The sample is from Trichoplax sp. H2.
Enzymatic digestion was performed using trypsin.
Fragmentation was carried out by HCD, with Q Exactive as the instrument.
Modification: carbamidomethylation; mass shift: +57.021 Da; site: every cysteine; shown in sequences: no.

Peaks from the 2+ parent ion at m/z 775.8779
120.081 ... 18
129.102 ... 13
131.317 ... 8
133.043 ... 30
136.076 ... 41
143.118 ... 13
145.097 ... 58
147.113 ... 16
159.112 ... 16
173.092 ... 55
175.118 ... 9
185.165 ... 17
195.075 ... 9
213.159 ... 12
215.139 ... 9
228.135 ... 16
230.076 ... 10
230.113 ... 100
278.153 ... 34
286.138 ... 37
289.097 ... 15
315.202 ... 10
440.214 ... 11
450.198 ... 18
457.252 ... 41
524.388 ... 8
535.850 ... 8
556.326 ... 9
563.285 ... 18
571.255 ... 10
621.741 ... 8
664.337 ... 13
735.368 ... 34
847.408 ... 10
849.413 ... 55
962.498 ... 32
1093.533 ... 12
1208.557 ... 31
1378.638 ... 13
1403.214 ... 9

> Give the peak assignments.
  230.11 b3
  145.10 a2
  849.41 y8
  173.09 b2
  286.14 internal GLD
  735.37 y7
  278.15 y2
  962.50 y9
  1208.56 y11
  450.20 y4
  563.29 y5
  228.14 internal IN
  147.11 y1
  664.34 y6
  129.10 y1-H2O
  1093.53 y10
  440.21 b5-H2O
  571.26 b6-H2O
  215.14 internal TI

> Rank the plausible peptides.
TAGLDMINATIGDMK, very high, 99%

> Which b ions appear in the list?
b2 and b3.